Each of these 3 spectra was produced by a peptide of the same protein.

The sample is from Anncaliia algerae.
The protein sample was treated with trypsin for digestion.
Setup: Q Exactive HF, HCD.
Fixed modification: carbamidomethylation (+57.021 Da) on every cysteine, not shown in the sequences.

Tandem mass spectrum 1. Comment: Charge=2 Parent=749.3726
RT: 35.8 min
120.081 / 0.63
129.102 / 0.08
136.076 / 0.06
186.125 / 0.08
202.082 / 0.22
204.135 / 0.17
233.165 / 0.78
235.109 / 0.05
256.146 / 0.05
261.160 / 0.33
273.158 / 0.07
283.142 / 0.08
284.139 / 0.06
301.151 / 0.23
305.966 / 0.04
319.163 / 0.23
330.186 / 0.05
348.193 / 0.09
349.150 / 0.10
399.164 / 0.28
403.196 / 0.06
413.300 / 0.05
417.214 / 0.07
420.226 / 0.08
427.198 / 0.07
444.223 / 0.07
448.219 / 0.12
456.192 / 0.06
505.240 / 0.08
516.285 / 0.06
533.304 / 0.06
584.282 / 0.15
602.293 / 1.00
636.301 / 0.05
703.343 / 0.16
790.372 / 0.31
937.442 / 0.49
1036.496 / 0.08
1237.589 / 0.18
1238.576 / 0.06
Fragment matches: 204.135: y2, 319.163: y3, 505.240: y4, 602.293: y5, 703.343: y6, 790.372: y7, 937.442: y8, 1237.589: y11, 261.160: b2, 348.193: b3, 129.102: y1-H2O, 186.125: y2-H2O, 301.151: y3-H2O, 584.282: y5-H2O, 330.186: b3-H2O, 444.223: b4-H2O, 233.165: a2, 202.082: int(SN), 235.109: int(FS), 256.146: int(PW-CO), 284.139: int(PW), 349.150: int(FSN), 399.164: int(PWD), 448.219: int(FSNV), 456.192: int(PWDG), 120.081: imm(F)
Candidate peptides: {"IFSNVFSTPWDGK": 0.99}

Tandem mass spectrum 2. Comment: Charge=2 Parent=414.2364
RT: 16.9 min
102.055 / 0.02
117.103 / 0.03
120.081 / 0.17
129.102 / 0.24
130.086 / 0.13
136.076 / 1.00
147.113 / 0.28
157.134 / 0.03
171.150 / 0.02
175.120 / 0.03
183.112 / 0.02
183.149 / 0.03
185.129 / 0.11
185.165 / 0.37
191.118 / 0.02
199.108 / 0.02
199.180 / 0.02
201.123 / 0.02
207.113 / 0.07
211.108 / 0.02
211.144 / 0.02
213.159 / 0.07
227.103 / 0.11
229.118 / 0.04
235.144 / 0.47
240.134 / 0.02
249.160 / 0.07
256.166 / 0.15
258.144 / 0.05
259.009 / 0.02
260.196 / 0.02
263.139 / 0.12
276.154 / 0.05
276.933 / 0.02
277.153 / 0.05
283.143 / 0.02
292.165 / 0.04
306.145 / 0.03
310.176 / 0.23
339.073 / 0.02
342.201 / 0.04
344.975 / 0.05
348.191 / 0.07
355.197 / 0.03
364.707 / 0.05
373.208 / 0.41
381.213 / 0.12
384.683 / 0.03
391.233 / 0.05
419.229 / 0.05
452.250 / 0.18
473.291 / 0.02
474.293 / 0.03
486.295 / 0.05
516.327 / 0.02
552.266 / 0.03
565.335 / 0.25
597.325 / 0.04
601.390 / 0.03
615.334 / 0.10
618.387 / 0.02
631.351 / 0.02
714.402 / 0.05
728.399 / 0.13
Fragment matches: 147.113: y1, 310.176: y2, 381.213: y3, 452.250: y4, 565.335: y5, 728.399: y6, 263.139: b2, 129.102: y1-H2O, 130.086: y1-NH3, 292.165: y2-H2O, 235.144: a2, 157.134: int(LA-CO), 185.129: int(LA), 249.160: int(YL-CO), 256.166: int(LAA), 277.153: int(YL), 306.145: int(AAY), 348.191: int(YLA), 419.229: int(YLAA), 136.076: imm(Y)
Candidate peptides: {"VYLAAYK": 0.99}

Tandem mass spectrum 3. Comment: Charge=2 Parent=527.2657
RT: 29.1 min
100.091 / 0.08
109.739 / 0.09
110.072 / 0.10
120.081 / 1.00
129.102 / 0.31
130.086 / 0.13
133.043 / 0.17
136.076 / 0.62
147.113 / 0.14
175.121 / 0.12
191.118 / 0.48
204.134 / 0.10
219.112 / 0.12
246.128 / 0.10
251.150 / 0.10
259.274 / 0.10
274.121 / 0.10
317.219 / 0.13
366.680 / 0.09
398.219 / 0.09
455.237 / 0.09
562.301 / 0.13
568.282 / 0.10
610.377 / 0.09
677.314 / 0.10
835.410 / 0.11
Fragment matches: 147.113: y1, 204.134: y2, 317.219: y3, 562.301: y5, 835.410: y7, 219.112: b2, 129.102: y1-H2O, 130.086: y1-NH3, 191.118: a2, 246.128: int(CI-CO), 274.121: int(CI), 120.081: imm(F), 133.043: imm(C(cam))
Candidate peptides: {"AFCIMNLGK": 0.99}

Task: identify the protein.
Uncharacterized protein (H312_01427, A0A059F1T9).

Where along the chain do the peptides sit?
VYLAAYK (70-76), AFCIMNLGK (189-197), IFSNVFSTPWDGK (356-368).

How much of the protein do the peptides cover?
Coverage by residue: 29 of 421 (7%).